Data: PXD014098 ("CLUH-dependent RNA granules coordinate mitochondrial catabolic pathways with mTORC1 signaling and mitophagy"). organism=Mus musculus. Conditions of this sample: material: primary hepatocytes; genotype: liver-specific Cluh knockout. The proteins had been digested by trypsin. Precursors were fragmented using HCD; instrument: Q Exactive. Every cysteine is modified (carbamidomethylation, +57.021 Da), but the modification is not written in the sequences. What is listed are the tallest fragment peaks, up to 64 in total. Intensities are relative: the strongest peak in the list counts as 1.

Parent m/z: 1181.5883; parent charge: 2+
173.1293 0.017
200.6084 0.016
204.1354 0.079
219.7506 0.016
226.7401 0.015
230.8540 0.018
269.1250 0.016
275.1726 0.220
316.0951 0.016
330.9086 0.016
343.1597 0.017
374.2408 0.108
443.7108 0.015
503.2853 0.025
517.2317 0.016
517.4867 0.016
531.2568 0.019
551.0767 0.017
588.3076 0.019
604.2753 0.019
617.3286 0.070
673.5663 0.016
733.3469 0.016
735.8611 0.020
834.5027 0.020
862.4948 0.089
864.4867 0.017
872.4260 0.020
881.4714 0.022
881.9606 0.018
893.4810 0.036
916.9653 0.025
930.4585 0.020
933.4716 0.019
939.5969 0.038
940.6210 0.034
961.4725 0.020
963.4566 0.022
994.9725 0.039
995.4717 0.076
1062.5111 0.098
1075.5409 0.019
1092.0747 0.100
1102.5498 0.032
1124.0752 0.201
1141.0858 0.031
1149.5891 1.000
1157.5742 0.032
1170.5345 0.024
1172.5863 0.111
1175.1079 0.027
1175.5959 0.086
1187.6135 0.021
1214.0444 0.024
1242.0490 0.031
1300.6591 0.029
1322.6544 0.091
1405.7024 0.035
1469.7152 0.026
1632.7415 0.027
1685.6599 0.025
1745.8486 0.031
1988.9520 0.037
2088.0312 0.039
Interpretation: DGTTRTTSLELFM[Oxidation]YLNEVAGK - very strong
Modified residues: oxidation on M13; Molecular formula: C102H164N26O36S; Calculated mass: 2361.1522 Da; Explained intensity: 77%; Bond coverage: 14 of 20; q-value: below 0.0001; Protein match: Argininosuccinate synthase (Ass1, P16460); Order not fixed by the main ion series: G2-R5, S8-L9, G20-K21
Peak assignments:
204.1354 y2
275.1726 y3
374.2408 y4
503.2853 y5
531.2568 b5
588.3076 b11^2
617.3286 y6
733.3469 b7
893.4810 y8
930.4585 b16^2
933.4716 b9
994.9725 b17^2
995.4717 b17^2 isotope
1062.5111 b10
1092.0747 y20-CH4SO^2
1124.0752 y20^2
1149.5891 prec-CH4SO^2
1157.5742 b11-H2O
1170.5345 y10-NH3
1172.5863 prec-H2O^2
1175.5959 b11
1300.6591 y11
1322.6544 b12
1405.7024 b13-CH4SO
1469.7152 b13
1632.7415 b14
1745.8486 b15
1988.9520 b17
2088.0312 b18